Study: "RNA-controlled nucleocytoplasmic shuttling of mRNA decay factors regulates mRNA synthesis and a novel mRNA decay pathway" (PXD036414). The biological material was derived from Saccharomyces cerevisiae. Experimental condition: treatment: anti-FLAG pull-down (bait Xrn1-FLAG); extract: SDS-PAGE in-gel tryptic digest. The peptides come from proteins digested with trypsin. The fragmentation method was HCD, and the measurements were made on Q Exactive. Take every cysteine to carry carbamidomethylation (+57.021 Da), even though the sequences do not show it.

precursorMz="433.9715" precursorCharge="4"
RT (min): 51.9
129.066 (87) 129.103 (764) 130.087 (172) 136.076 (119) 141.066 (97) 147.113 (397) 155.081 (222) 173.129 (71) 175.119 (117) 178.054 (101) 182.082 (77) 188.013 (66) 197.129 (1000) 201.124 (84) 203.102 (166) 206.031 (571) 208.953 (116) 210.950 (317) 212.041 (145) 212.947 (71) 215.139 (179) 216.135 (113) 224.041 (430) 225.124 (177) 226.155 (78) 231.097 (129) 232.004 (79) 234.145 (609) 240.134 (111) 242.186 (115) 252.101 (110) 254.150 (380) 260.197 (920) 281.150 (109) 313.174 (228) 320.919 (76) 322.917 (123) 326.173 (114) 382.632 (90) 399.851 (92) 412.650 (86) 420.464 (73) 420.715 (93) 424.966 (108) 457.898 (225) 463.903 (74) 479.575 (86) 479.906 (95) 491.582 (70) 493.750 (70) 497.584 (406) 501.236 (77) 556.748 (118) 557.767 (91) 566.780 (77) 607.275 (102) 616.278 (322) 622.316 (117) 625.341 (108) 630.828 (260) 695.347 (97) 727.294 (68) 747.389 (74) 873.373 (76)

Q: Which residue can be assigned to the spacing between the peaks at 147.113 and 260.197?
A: Spacing 113.084 -> leucine or isoleucine (L/I), residue mass 113.084.

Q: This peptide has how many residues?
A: It contains 14 residues.

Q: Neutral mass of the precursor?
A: 1731.857 Da; that is (m/z − 1.00728) times 4.

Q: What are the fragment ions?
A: 147.113: y1 +K, 260.197: y2 +L, 747.389: y6, 566.780: y9^2 +EQQ, 630.828: y10^2 +K, 695.347: y11^2 +E, 463.903: y11^3, 497.584: y12^3 +T, 129.103: y1-H2O, 130.087: y1-NH3, 242.186: y2-H2O, 622.316: y10-NH3^2, 225.124: b2-H2O, 326.173: b3-H2O, 215.139: a2

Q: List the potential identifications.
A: ELTEKEQQEDKDLK
How sure: 0.99

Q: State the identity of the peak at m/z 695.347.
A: Identity of m/z 695.347: y11^2 - the last 11 residues (EKEQQEDKDLK), charge 2+.

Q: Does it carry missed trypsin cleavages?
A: Yes, 2; the enzyme did not cut after K5 and K11.

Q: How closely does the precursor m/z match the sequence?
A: The deviation from the calculated m/z of 433.9704 is +2.4 ppm.

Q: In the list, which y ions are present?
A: y1, y2, y6, y9, y10, y11 and y12.